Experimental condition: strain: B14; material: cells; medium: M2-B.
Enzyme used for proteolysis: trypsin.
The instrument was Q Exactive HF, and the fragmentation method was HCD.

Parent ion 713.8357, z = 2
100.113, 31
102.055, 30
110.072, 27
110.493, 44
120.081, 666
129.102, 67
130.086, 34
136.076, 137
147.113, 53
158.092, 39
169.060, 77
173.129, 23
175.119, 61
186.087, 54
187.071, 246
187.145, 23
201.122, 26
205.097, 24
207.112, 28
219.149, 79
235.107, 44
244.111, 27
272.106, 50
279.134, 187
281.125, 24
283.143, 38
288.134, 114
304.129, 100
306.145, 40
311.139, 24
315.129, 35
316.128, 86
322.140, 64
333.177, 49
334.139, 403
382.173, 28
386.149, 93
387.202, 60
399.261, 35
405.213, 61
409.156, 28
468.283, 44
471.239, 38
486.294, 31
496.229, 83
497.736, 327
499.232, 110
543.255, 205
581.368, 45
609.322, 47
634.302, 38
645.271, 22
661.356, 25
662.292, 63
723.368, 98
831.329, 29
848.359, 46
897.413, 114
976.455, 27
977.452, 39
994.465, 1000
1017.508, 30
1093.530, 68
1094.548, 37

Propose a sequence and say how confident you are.
EGFVPC(pam)NLYGEK (high, 90%)

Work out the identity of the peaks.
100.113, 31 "?"
102.055, 30 "a1"
110.072, 27 "?"
110.493, 44 "?"
120.081, 666 "imm. F"
129.102, 67 "y1-18"
130.086, 34 "y1-17"
136.076, 137 "imm. Y"
147.113, 53 "y1"
158.092, 39 "?"
169.060, 77 "b2-18"
173.129, 23 "?"
175.119, 61 "?"
186.087, 54 "?"
187.071, 246 "b2"
187.145, 23 "?"
201.122, 26 "?"
205.097, 24 "int GF"
207.112, 28 "?"
219.149, 79 "?"
235.107, 44 "?"
244.111, 27 "int PC(pam)-28"
272.106, 50 "int PC(pam)"
279.134, 187 "?"
281.125, 24 "?"
283.143, 38 "?"
288.134, 114 "?"
304.129, 100 "?"
306.145, 40 "a3"
311.139, 24 "?"
315.129, 35 "?"
316.128, 86 "b3-18"
322.140, 64 "?"
333.177, 49 "y3"
334.139, 403 "b3"
382.173, 28 "?"
386.149, 93 "int PC(pam)N"
387.202, 60 "?"
399.261, 35 "?"
405.213, 61 "?"
409.156, 28 "?"
468.283, 44 "?"
471.239, 38 "?"
486.294, 31 "?"
496.229, 83 "?"
497.736, 327 "y8^2"
499.232, 110 "int PC(pam)NL"
543.255, 205 "?"
581.368, 45 "?"
609.322, 47 "y5"
634.302, 38 "?"
645.271, 22 "?"
661.356, 25 "?"
662.292, 63 "int PC(pam)NLY"
723.368, 98 "y6"
831.329, 29 "?"
848.359, 46 "?"
897.413, 114 "y7"
976.455, 27 "y8-18"
977.452, 39 "?"
994.465, 1000 "y8"
1017.508, 30 "?"
1093.530, 68 "y9"
1094.548, 37 "?"

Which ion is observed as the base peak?
m/z 994.465: y8, the last 8 residues (PCNLYGEK), charge 1+.

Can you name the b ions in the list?
b2 and b3.

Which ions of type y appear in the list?
y1, y3, y5, y6, y7, y8 and y9.

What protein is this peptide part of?
Large ribosomal subunit protein bL25 (rplY, D8DUQ5), residues 25 to 36.